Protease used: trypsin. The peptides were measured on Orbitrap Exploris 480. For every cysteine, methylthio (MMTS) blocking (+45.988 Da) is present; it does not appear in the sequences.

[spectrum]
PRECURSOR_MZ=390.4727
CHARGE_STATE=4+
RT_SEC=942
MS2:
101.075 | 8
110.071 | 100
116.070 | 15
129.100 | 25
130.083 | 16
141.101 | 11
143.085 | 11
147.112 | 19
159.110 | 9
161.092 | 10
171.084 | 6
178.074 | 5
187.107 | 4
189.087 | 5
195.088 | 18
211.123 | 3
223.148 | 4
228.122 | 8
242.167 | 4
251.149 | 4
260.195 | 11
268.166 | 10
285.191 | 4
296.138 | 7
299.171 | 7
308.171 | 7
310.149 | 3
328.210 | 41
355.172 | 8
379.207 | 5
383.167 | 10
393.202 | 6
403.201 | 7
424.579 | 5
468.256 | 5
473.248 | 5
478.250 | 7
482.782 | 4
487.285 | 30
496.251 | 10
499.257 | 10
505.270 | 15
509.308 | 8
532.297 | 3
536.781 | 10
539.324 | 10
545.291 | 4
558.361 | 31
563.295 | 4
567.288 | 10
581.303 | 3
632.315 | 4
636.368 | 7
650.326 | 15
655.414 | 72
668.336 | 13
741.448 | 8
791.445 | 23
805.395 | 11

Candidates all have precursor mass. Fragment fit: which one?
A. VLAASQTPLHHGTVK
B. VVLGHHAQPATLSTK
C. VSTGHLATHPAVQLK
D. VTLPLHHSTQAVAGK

VSTGHLATHPAVQLK, candidate C.

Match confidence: near certain
Ion assignments: [(147.112, "y1+ +K"), (260.195, "y2+ +L"), (558.361, "y5+ +AVQ"), (655.414, "y6+ +P"), (328.210, "y6++"), (482.782, "y9++ +ATH"), (539.324, "y10++ +L"), (636.368, "y12++ +GH"), (424.579, "y12+++"), (187.107, "b2+ +VS"), (536.781, "b11++"), (159.110, "a2+"), (161.092, "internal ST-CO"), (189.087, "internal ST"), (195.088, "internal GH"), (251.149, "internal HL"), (268.166, "internal PAV"), (296.138, "internal TGH"), (299.171, "internal AVQ"), (308.171, "internal GHL"), (310.149, "internal ATH"), (379.207, "internal GHLA"), (383.167, "internal STGH"), (509.308, "internal PAVQL"), (110.071, "immonium H")]